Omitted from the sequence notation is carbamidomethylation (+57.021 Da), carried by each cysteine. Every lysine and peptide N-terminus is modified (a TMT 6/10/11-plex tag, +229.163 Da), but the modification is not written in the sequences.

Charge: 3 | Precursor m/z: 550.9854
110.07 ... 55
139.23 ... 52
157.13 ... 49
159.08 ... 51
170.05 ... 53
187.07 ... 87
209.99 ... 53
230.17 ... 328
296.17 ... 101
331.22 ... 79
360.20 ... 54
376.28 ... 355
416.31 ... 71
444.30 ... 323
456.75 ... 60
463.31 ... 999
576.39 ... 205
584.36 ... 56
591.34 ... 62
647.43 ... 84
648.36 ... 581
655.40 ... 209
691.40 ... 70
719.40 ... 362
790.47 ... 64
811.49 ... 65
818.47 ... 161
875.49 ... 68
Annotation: 159.08 internal-GE-CO; 187.07 internal-GE; 230.17 tag ion; 331.22 b1; 376.28 y1; 416.31 a2; 444.30 b2; 463.31 y2; 576.39 y3; 584.36 b4-CH4SO; 591.34 b3; 647.43 y4; 648.36 b4; 655.40 b5-CH4SO; 691.40 a5; 719.40 b5; 790.47 a6; 811.49 b7-CH4SO; 818.47 b6; 875.49 b7
Sequence: TIM(+15.99)GAVGEAISK (0.99)
Elemental formula: C66[13C]8H129N15[15N]2O22S
Backbone bonds with an ion: 11 of 11
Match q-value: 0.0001
Order taken from the database: none

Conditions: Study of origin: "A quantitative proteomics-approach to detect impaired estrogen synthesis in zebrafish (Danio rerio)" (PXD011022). Taxonomy: Danio rerio. Recorded for this sample: material: liver; time: 21 days exposure. Peptides were generated by digestion with trypsin. Data were collected on Q Exactive.